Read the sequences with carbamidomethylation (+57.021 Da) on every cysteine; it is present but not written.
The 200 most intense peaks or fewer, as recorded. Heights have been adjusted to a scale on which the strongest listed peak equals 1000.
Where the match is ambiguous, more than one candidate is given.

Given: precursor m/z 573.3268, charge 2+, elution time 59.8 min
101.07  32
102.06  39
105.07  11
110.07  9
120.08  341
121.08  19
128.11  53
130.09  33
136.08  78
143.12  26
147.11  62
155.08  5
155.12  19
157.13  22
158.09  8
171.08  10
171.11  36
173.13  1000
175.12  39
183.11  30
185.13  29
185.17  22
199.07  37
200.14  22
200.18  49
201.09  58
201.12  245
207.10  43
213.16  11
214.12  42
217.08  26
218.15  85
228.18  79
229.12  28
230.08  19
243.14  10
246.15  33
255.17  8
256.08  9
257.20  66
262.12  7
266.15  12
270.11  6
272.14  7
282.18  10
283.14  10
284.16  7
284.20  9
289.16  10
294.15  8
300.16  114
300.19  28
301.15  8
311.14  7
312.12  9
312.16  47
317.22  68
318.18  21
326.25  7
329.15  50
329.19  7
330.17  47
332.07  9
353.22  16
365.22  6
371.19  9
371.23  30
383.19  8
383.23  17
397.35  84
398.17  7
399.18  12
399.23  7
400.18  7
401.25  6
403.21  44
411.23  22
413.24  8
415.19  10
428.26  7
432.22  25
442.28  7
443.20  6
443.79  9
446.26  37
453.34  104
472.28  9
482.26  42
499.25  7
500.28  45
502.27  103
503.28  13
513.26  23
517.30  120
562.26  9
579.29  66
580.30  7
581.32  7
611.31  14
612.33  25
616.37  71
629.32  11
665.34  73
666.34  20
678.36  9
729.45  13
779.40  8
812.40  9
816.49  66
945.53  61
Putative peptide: SIESLVAEVAK (99%)
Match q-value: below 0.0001
Protein match: Methyl-accepting chemotaxis protein (HMPREF9195_00046, A0AA87NS63)
Fragment ions: 173.13 a(2)+, 201.12 b(2)+, 517.30 y(5)+, 300.16 int. VAE, 218.15 y(2)+, 616.37 y(6)+, 317.22 y(3)+, 816.49 y(8)+, 147.11 y(1)+, 945.53 y(9)+, 201.09 int. AE, 330.17 b(3)+, 312.16 b(3)-H2O+, 500.28 y(5)-NH3+, 102.06 immonium E, 199.07 int. ES-H2O, 446.26 y(4)+, 171.11 int. VA, 130.09 y(1)-NH3+, 183.11 b(2)-H2O+, 371.23 int. SLVA, 300.19 y(3)-NH3+, 229.12 int. EV, 143.12 int. VA-CO, 217.08 int. ES, 200.14 y(2)-H2O+, 185.17 int. LV-CO, 729.45 y(7)+, 399.18 b(4)-H2O+, 213.16 int. LV, 243.14 int. IE, 371.19 int. AEVA, 413.24 int. LVAE
Further peaks fit a co-eluting peptide: LAVNDVVQVTVFNNGK/3 at m/z 572.98, with 185.13 b(2)+, 284.20 b(3)+, 318.18 y(3)+, 432.22 y(4)+, 579.29 y(5)+, 678.36 y(6)+

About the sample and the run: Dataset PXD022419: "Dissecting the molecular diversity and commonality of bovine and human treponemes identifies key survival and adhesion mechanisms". Conditions of this sample: material: cell pellet. The digestion used trypsin. The measurements were made on Q Exactive.